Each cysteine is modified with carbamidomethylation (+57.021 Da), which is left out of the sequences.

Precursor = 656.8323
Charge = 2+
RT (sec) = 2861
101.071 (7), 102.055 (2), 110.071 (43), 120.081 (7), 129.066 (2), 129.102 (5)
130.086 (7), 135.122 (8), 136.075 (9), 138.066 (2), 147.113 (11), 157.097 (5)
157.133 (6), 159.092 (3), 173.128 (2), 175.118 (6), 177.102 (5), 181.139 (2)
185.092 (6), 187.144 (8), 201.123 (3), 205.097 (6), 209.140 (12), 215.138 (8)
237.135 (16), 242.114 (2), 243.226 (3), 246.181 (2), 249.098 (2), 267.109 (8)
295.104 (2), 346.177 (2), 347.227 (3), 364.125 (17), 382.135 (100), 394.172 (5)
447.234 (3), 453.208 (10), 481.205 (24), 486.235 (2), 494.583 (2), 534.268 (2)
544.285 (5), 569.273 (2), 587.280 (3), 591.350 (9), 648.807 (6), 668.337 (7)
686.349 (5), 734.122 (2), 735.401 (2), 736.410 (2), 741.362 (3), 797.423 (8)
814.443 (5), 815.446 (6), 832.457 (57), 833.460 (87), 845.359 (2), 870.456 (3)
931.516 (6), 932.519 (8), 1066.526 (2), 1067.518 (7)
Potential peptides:
  DEHVPGSPFTVK, probability 0.99
Modified residues: none
Calculated mass: 1311.6459 Da
Error: +3.1 ppm
Bond coverage: 7 of 11
Protein match: Filamin-B (FLNB, O75369)
Species: Homo sapiens
Measured neutral mass: 1311.650 Da
Annotated peaks:
mz,ion
382.135,b(3)
832.457,y(8)
110.071,Imm-H
481.205,b(4)
364.125,b(3)-H2O
237.135,int. HV
209.140,int. HV-CO
147.113,y(1)
453.208,a(4)
591.350,y(5)
267.109,int. EH
120.081,Imm-F
130.086,y(1)-NH3
185.092,int. SP
931.516,y(9)
157.097,int. SP-CO
814.443,y(8)-H2O
129.102,y(1)-H2O
201.123,int. TV
587.280,int. PGSPFT
347.227,y(3)
242.114,int. PGS
102.055,Imm-E
735.401,y(7)
173.128,int. TV-CO
246.181,y(2)
249.098,int. EH-H2O
486.235,int. PGSPF
346.177,int. PFT

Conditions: The specimen is from Homo sapiens. Sample details: strain: HCA2-hTert; material: primary fibroblasts; genotype: ATG7 knockout; treatment: heavy SILAC labeling (13C6 Arg, 13C6 Lys); time: 6 days of labeling; medium: SILAC MEM with 15% dialyzed FBS; setting: confluent quiescent culture. Precursors were fragmented using HCD.